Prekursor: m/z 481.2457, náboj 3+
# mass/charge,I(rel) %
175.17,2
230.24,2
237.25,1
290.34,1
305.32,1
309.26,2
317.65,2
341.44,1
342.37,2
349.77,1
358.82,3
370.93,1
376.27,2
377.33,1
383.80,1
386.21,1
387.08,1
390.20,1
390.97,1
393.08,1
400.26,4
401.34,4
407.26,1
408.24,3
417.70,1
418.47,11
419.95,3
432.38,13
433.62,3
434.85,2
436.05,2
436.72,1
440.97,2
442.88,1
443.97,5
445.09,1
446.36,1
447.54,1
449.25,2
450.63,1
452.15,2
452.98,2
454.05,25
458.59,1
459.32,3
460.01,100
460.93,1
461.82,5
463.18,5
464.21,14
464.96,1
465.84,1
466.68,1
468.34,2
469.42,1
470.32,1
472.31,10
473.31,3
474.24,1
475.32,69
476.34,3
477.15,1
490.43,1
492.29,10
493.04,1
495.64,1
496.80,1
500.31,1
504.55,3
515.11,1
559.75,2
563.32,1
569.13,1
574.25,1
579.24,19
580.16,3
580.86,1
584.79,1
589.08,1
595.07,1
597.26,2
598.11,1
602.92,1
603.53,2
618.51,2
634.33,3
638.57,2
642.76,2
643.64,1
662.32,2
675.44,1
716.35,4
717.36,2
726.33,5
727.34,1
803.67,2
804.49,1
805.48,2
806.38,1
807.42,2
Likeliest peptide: [TMT6plex]-YWM[Oxidation]HSGFLR [90%]
Modified residues: a TMT 6/10/11-plex tag on the N-terminus and oxidation on M3 | Chemical formula: C65[13C]4H97N16[15N]O15S | Calculated monoisotopic mass: 1440.7175 Da | Bonds covered: 3 of 8 | Protein match: cysteine--tRNA ligase (PAPYR_3991, A0ABQ8UL42) | Protein positions: 281-289 | Measured neutral mass: 1440.715 Da | Residues whose order the peaks leave open: Y1-M3, H4-S5, G6-L8
What each peak is: y1 175.17, y6^2 358.82, y7^2 or b4^2 432.38, parent-H2O^3 475.32, y4 492.29, b2 or y5 579.24, b8^2 634.33, y6 716.35, y6+i 717.36, b3 726.33, b3+i 727.34

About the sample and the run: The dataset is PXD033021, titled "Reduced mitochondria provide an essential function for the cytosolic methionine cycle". The biological material was derived from Paratrimastix pyriformis. Sample conditions: material: cells; tmt channels: differential centrifugation subcellular fractions (LOPIT). The sample was digested using trypsin. For these measurements the instrument was Orbitrap Fusion and fragmentation was done by CID. Expect fragment mass errors of up to 0.5 m/z.